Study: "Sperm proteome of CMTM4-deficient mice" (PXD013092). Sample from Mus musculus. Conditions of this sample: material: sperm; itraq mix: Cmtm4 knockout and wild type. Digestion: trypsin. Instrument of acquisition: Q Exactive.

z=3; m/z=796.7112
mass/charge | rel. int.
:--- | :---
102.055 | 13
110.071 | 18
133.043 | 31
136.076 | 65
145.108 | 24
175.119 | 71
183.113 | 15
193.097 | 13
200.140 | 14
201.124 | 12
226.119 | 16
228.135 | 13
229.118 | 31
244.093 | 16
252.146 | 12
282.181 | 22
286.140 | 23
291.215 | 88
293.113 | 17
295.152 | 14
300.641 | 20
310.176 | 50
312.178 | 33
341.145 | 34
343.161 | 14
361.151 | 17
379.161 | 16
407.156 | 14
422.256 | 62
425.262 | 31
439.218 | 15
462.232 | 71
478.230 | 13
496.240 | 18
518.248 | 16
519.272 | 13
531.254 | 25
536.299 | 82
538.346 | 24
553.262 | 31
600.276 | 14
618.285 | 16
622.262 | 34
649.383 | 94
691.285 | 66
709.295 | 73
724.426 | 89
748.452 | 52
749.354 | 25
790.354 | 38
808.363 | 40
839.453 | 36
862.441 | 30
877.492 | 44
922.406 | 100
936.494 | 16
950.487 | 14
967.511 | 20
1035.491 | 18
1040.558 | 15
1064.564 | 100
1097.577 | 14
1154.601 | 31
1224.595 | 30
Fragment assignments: 175.119 (y1 +R); 312.178 (y2 +H); 425.262 (y3 +L); 538.346 (y4 +L); 724.426 (y5 +W); 839.453 (y6 +D); 967.511 (y7 +Q); 1064.564 (y8 +P); 1224.595 (y9 +C(cam)); 462.232 (b3 +(itraq4)-TTD); 622.262 (b4 +C(cam)); 709.295 (b5 +S); 808.363 (b6 +V); 922.406 (b7 +N); 1035.491 (b8 +L); 295.152 (y2-NH3); 950.487 (y7-NH3); 691.285 (b5-H2O); 790.354 (b6-H2O); 200.140 (internal NL-CO); 226.119 (internal PQ); 228.135 (internal NL); 244.093 (internal QD); 341.145 (internal PQD); 102.055 (imm. E); 110.071 (imm. H); 133.043 (imm. C(cam)); 145.108 (tag ion)
Suggested sequence: (itraq4)-TTDC(cam)SVNLEC(cam)PQDWLLHR
Confidence: confident
Alternative assignments: none close
Modified residues: an iTRAQ 4-plex tag on the N-terminus, carbamidomethylation on C4 and carbamidomethylation on C10
Theoretical neutral mass: 2387.1120 Da
Mass error: -0.1 ppm
Matched intensity: 51%
Backbone bonds with an ion: 15 of 17
Neutral mass: 2387.112 Da